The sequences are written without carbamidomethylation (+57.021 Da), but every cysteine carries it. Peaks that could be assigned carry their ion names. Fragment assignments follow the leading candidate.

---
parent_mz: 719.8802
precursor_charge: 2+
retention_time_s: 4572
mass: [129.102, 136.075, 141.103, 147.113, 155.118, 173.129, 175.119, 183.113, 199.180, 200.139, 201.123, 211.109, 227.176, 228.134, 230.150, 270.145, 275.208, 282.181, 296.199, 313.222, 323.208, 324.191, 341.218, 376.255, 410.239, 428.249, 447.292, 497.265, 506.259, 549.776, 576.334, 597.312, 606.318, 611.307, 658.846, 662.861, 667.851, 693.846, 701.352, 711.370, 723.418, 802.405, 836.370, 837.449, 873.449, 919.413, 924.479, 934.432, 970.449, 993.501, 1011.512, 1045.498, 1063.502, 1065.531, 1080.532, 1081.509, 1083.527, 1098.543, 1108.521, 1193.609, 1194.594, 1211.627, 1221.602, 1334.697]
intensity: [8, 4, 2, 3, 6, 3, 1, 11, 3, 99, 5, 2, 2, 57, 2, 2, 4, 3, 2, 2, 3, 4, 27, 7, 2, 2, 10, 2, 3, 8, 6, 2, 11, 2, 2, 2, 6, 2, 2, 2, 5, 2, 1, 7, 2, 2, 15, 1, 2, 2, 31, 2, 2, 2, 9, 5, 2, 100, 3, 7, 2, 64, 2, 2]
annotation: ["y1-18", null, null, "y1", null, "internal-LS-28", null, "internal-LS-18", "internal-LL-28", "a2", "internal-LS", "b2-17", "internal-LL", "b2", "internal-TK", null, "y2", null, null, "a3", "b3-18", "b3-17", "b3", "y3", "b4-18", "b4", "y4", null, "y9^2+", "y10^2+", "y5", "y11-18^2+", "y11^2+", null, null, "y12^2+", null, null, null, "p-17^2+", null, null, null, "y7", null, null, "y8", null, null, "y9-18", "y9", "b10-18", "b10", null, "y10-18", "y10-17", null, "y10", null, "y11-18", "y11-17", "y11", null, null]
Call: NLLSSSNFEATKK (99%)
Monoisotopic mass: 1437.7464 Da; Precursor error: -0.4 ppm; Bond coverage: 11 of 12; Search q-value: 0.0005; Source protein: Cytochrome b-c1 complex subunit 1, mitochondrial (COR1, P07256); Protein positions: 130-142; Organism: Saccharomyces cerevisiae; Observed mass: 1437.746 Da; Order not fixed by the main ion series: N7-F8

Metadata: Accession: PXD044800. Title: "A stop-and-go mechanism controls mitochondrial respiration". The sample analysed here came from Saccharomyces cerevisiae. Experimental condition: material: mitochondria. For digestion, trypsin was used. The spectra were recorded on Orbitrap Exploris 480.